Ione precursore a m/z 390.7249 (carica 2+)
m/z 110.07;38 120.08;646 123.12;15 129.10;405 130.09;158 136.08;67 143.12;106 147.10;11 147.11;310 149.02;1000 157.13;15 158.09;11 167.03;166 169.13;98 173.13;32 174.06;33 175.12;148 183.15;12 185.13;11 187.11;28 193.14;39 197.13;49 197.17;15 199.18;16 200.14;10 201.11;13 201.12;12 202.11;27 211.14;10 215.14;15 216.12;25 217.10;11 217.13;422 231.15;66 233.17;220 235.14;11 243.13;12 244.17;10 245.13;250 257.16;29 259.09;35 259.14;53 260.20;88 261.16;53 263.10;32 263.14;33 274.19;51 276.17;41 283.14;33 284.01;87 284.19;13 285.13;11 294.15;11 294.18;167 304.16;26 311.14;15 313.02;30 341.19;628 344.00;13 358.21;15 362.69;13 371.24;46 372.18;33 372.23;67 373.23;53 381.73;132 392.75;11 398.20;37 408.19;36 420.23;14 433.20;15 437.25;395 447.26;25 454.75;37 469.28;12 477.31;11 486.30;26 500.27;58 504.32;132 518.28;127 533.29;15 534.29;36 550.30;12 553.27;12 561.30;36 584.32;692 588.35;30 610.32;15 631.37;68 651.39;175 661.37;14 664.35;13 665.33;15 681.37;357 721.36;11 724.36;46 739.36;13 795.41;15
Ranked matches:
1. VPFYVR, firm
Modifications: none
Molecular formula: C39H57N9O8
Error: +2.9 ppm
Cleavages seen: 5 of 5
Protein match: Extracellular sulfatase Sulf-2 (SULF2, Q8IWU5)
Protein's organism: Homo sapiens
Residues whose order the peaks leave open: none
Assignments: 175.12 (y1), 274.19 (y2), 437.25 (y3), 584.32 (y4), 681.37 (y5), 341.19 (y5²⁺), 197.13 (b2), 158.09 (y1-NH3), 257.16 (y2-NH3), 420.23 (y3-NH3), 664.35 (y5-NH3), 169.13 (a2), 408.19 (int. PFY), 120.08 (immonium F), 136.08 (immonium Y)

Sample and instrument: The sample was prepared from Homo sapiens. The peptides come from proteins digested with trypsin. Fragmentation was carried out by HCD.